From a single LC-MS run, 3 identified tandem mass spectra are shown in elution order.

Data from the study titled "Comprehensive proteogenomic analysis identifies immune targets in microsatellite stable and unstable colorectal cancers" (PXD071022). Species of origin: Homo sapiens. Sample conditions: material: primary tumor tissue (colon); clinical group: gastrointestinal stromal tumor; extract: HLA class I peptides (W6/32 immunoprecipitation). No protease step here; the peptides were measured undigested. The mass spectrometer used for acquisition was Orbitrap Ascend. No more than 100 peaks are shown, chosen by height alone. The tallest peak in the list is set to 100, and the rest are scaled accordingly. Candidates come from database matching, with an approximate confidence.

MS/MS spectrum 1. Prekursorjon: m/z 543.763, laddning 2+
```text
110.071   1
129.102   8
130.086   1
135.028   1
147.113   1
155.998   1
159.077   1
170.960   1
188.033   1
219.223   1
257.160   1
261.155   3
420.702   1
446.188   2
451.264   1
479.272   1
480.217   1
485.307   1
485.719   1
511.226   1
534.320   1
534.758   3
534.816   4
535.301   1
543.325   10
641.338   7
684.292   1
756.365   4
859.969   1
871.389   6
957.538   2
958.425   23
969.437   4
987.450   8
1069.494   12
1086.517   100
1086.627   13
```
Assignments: precursor (1086.517), y8 (958.425), y5 (641.338), y7 (871.389), b8 (969.437), y6 (756.365), precursor-H2O++ (534.758), b4 (446.188), b6 (684.292), b7++ (420.702), Imm-H (110.071)
Top hit: KSDDTHREV
Probability: 0.99
Mods: none; Share of listed intensity explained: 67%; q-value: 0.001

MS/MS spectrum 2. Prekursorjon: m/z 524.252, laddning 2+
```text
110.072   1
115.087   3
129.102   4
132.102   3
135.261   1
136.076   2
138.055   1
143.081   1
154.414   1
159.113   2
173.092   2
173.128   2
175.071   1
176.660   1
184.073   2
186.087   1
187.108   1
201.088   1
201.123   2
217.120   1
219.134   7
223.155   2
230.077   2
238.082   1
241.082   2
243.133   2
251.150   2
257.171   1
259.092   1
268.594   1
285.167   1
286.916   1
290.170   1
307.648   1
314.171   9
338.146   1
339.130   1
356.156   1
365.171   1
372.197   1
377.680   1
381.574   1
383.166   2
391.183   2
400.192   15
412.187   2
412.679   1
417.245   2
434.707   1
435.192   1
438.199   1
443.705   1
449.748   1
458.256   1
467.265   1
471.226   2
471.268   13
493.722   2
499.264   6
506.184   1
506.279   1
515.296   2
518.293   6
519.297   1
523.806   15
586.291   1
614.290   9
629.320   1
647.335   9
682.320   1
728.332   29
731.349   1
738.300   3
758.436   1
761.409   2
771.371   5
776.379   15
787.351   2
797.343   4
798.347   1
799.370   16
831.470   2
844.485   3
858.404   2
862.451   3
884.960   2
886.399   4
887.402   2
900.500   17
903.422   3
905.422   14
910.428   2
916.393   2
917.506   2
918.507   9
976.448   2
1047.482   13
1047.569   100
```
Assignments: y6 (776.379), y7 (905.422), y5 (647.335), y4 (518.293), y1 (132.102), a2 (115.087), y3 (417.245), b8 (916.393), y2-H2O (243.133), y8 (976.448), b7 (787.351), b2 (143.081), y5-H2O (629.320), y4 isotope (519.297)
Top hit: AAEEETREL
Probability: 0.99
Mods: none; Share of listed intensity explained: 14%; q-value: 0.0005

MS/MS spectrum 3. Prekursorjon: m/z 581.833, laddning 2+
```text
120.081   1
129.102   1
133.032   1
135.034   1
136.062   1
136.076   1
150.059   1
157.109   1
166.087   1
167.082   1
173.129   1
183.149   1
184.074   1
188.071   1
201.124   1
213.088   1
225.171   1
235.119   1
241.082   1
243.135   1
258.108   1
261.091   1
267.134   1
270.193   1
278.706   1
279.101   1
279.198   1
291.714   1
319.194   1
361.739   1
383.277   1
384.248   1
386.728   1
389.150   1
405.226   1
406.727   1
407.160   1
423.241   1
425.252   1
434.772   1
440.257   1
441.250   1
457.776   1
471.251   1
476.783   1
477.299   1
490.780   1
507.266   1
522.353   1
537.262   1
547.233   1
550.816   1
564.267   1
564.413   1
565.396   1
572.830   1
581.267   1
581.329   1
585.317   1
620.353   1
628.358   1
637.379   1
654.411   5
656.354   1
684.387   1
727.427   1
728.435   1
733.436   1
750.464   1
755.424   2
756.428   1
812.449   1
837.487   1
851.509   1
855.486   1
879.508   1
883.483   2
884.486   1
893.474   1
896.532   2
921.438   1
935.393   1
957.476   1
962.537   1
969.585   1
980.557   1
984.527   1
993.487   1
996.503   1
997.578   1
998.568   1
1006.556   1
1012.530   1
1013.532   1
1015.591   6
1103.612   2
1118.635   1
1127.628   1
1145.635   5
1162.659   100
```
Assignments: precursor (1162.659), b5 (654.411), b7 (896.532), b7-NH3 (879.508), b8 (997.578), b5-NH3 (637.379), y8 (1006.556), b6-NH3 (750.464), precursor-H2O++ (572.830), y1 (166.087), y2 (267.134), Imm-F (120.081), y7 (893.474), b8-NH3 (980.557), b2 (270.193), b8-NH3++ (490.780), b5-NH3++ (319.194), a8 (969.585), b3 (383.277), b7-NH3++ (440.257), b6++ (384.248), b4-NH3 (522.353)
Top hit: RILRDIETF
Probability: 0.90
Mods: none; Share of listed intensity explained: 76%; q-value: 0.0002